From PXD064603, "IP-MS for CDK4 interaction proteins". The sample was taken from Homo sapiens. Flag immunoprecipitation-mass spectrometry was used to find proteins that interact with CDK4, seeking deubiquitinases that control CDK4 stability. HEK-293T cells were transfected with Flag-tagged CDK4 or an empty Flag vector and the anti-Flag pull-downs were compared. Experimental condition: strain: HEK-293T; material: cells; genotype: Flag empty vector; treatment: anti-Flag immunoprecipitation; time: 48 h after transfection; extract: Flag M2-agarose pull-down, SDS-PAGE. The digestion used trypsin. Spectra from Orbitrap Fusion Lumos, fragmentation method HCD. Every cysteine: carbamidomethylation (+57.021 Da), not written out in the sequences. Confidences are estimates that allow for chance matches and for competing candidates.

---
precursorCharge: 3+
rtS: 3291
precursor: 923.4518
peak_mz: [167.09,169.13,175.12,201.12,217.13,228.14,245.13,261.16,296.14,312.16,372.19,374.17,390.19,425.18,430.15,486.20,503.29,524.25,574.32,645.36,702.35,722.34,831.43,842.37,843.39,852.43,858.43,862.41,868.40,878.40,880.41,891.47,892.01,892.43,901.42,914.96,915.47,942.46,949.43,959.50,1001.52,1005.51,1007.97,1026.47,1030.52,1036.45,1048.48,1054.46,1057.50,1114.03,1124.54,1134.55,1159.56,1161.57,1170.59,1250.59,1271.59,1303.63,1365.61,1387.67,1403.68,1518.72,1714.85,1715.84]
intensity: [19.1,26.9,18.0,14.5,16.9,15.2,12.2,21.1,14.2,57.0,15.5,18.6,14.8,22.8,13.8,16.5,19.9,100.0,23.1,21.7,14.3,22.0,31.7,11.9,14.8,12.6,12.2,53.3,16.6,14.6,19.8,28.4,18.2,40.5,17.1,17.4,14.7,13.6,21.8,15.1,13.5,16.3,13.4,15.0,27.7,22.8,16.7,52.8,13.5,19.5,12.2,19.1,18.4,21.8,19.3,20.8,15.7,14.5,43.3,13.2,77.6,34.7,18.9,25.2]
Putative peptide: LGGSNILVTEEN[+0.9840]KDEYIGLMTEWR [likely, 80%]
Peak annotations: [(175.12, "y1+"), (722.34, "y5+"), (892.43, "y7+"), (1005.51, "y8+"), (1007.97, "y16++"), (1057.50, "y17++"), (1114.03, "y18++"), (1170.59, "y19++"), (228.14, "b3+"), (1048.48, "y17-H2O++"), (1161.57, "y19-H2O++")]